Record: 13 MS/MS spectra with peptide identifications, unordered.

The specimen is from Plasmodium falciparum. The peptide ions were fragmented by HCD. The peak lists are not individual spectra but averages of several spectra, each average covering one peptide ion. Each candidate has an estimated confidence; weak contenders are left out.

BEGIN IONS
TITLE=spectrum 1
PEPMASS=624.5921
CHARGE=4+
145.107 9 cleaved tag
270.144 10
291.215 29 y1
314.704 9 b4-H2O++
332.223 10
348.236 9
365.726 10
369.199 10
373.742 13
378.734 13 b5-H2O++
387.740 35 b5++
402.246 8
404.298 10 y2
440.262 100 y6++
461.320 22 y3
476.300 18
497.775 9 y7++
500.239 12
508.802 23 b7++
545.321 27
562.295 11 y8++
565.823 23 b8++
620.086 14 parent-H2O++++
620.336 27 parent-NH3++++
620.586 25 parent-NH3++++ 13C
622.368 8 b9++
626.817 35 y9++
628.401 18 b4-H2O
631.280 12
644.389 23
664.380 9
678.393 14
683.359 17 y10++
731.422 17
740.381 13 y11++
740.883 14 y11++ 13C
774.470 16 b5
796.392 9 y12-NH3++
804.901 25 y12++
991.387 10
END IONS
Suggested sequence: [+144.1021]-K[+144.1021]AGTQIENIEEDFRDGLK[+144.1021] - confident, 99%

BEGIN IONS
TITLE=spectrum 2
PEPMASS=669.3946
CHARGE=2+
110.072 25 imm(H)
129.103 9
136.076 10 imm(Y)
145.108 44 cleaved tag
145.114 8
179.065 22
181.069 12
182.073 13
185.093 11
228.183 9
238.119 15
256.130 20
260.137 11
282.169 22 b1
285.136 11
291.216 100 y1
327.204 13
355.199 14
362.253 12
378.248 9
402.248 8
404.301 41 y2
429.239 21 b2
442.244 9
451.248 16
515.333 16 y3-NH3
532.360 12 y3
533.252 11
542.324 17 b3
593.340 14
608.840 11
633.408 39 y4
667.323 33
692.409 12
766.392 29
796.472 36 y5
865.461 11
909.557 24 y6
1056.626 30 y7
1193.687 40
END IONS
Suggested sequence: [+144.1021]-HFLYTQIK[+144.1021] - confident, 99%

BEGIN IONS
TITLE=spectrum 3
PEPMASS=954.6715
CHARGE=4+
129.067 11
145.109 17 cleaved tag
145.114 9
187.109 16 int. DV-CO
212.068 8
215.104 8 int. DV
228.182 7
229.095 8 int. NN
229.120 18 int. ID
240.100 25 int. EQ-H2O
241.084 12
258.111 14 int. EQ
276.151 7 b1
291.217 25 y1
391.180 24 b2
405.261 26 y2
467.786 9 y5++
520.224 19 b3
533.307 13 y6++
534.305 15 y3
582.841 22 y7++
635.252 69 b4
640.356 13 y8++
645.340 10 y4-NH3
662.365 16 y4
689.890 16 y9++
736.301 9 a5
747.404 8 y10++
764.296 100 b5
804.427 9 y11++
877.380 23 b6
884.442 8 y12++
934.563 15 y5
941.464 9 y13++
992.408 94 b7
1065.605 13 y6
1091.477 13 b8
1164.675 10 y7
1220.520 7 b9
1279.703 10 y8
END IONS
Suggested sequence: [+144.1021]-MDEDEIDVEQENNNDNC[+57.0215]NDVDVMK[+144.1021]QENK[+144.1021] - confident, 99%

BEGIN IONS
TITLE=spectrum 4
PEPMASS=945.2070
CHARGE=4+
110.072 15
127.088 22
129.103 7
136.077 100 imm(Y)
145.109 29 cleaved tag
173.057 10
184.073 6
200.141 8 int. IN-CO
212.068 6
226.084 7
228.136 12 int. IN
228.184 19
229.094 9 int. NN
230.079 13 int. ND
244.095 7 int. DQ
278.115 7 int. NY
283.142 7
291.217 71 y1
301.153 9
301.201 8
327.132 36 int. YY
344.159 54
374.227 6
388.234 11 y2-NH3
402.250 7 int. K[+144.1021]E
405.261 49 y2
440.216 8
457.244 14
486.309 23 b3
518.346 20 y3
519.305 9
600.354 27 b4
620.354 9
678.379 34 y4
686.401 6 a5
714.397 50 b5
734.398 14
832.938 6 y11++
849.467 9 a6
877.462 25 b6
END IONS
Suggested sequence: [+144.1021]-IDINNYYNDQNM[+15.9949]NDLIK[+144.1021]EENDNIC[+57.0215]LNK[+144.1021] - fairly confident, 90%

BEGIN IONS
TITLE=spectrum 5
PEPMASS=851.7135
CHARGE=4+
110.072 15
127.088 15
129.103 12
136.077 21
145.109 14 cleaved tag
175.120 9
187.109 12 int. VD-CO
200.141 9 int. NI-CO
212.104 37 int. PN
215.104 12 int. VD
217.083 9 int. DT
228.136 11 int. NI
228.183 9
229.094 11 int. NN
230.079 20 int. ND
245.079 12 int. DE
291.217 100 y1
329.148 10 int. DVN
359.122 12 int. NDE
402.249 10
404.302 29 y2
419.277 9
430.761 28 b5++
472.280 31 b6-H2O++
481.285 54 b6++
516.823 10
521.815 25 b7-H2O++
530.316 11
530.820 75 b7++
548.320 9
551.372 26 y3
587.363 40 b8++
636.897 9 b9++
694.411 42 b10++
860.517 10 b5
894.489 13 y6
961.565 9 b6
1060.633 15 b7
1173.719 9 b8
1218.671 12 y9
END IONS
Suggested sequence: [+144.1021]-K[+144.1021]ISQDTVIVDVNDELLDPNINNDFIK[+144.1021] - fairly confident, 90%

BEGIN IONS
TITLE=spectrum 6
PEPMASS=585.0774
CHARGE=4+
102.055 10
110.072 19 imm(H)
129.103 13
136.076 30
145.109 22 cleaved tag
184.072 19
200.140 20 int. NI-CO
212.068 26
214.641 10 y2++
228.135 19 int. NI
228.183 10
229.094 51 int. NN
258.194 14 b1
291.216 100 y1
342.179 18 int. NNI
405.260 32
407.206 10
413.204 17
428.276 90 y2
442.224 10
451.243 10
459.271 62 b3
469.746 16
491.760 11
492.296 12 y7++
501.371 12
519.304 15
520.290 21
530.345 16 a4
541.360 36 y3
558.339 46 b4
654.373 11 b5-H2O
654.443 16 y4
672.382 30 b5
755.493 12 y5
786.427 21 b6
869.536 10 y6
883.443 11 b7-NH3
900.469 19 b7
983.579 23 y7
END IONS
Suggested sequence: [+144.1021]-ISNVNNNINNINNTLIHK[+144.1021] - confident, 99%

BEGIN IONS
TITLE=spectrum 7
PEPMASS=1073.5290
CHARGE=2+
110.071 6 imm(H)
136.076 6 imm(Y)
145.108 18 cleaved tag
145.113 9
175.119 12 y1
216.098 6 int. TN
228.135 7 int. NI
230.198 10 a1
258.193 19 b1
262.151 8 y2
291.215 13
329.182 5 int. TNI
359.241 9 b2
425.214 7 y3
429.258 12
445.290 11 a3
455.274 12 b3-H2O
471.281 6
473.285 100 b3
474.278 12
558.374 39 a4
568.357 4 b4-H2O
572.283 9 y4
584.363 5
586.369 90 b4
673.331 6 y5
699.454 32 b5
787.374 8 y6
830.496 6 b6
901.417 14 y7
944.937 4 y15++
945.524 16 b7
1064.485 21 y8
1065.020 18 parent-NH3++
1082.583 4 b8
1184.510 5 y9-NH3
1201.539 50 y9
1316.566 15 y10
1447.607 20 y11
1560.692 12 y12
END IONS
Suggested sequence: [+144.1021]-LTNIIMDHYNNTFYSR - confident, 99%

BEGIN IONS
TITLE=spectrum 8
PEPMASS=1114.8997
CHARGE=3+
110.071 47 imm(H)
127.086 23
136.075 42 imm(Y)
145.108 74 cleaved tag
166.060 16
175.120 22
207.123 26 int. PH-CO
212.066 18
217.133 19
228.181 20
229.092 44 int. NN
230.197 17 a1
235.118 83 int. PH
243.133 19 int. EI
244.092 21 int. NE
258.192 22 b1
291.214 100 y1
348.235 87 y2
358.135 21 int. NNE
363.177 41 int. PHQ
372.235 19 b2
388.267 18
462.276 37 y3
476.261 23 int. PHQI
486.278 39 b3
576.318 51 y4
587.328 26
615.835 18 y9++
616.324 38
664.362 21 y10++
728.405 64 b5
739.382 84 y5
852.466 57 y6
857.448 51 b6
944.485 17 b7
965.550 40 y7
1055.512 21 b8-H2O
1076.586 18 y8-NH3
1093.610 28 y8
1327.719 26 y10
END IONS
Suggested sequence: [+144.1021]-INNEIESELENNVEPFPHQIIYNNGK[+144.1021] - confident, 99%

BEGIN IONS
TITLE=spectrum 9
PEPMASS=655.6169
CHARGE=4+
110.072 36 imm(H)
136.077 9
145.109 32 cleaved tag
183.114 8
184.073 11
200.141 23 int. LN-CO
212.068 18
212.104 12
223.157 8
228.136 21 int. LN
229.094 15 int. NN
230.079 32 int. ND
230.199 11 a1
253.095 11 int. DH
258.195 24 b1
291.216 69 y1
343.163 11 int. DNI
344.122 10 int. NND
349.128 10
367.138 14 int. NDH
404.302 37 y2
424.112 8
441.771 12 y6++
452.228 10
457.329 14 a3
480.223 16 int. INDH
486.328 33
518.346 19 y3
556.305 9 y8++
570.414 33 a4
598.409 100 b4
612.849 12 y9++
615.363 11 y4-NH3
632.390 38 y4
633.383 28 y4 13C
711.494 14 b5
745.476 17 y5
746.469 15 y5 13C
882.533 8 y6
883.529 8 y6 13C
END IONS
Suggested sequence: [+144.1021]-ILNLLNNNDNIINDHINNLK[+144.1021] - confident, 99%

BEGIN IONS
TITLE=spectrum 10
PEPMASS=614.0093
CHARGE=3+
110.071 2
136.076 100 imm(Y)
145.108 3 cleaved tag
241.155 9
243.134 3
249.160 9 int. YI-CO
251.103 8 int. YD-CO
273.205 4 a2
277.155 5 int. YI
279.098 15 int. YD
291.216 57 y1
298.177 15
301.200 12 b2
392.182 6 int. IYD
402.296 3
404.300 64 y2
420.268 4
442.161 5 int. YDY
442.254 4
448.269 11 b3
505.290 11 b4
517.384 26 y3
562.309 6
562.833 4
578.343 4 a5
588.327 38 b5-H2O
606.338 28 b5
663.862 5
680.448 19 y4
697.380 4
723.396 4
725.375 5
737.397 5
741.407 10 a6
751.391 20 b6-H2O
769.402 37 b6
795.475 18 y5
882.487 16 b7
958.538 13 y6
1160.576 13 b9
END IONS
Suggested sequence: [+144.1021]-GVFGTYIYDYLLK[+144.1021] - confident, 99%

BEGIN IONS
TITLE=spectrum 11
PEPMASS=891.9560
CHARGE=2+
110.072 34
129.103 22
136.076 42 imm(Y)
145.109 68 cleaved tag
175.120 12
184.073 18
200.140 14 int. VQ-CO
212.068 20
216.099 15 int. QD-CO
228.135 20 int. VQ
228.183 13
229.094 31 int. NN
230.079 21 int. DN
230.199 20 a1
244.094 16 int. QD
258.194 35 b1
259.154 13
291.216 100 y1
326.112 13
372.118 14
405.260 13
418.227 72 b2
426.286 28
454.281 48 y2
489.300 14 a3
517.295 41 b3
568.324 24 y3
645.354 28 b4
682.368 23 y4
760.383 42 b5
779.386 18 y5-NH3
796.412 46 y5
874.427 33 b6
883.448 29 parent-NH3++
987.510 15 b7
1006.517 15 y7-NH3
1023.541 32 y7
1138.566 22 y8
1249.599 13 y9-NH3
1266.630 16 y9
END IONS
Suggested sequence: [+144.1021]-LC[+57.0215]VQDNINNNYK[+144.1021] - confident, 99%

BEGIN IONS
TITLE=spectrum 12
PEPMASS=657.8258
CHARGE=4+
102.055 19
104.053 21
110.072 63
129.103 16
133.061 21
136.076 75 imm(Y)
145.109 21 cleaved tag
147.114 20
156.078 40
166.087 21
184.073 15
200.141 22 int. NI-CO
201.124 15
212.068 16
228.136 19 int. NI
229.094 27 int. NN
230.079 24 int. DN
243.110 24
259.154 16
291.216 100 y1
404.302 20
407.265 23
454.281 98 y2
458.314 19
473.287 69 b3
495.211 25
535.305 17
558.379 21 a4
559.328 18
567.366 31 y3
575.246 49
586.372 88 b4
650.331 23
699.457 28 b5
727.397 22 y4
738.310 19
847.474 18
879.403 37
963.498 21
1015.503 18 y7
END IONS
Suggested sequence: [+144.1021]-ITNIIDDDNNNNINSSC[+57.0215]IYK[+144.1021] - fairly confident, 90%

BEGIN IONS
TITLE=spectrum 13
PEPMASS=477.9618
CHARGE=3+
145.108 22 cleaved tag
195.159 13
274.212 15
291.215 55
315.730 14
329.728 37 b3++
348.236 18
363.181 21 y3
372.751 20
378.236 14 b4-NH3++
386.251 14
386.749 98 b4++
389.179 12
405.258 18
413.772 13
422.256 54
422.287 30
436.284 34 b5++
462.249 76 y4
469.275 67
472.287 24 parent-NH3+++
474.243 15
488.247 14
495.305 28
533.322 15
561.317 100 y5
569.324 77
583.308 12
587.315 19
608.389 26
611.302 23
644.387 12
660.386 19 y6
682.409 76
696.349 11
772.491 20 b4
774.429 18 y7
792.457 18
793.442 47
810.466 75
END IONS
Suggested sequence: [+144.1021]-K[+144.1021]LQNVVVMGR - confident, 99%